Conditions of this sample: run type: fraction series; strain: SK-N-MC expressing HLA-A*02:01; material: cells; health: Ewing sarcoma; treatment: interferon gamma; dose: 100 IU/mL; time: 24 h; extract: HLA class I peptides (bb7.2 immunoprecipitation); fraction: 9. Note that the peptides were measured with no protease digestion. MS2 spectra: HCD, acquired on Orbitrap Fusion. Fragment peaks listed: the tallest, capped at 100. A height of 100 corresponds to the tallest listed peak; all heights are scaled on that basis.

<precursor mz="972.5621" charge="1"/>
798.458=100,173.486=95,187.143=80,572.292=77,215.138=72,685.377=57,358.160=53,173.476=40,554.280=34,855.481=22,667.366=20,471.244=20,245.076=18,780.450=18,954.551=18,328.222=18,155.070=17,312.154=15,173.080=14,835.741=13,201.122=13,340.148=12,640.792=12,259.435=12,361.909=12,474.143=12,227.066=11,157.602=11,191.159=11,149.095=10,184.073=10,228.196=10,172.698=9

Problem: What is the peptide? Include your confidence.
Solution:
* TLIEDILGV (very strong, 99%)

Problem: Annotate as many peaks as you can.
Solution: 215.14 [b2], 328.22 [b3], 572.29 [b5], 685.38 [b6], 798.46 [b7], 855.48 [b8], 554.28 [b5-H2O], 667.37 [b6-H2O], 780.45 [b7-H2O], 187.14 [a2], 954.55 [precursor-H2O], 227.07 [ED-H2O internal], 245.08 [ED internal], 340.15 [IED-H2O internal], 358.16 [IED internal], 471.24 [LIED internal]

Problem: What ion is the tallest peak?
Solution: Ion b7 is the peak at m/z 798.458: the first 7 residues (TLIEDIL), charge 1+.

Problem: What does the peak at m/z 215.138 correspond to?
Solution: The ion at m/z 215.138 is b2, corresponding to the first 2 residues (TL), charge 1+.

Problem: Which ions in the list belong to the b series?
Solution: b2, b3, b5, b6, b7 and b8.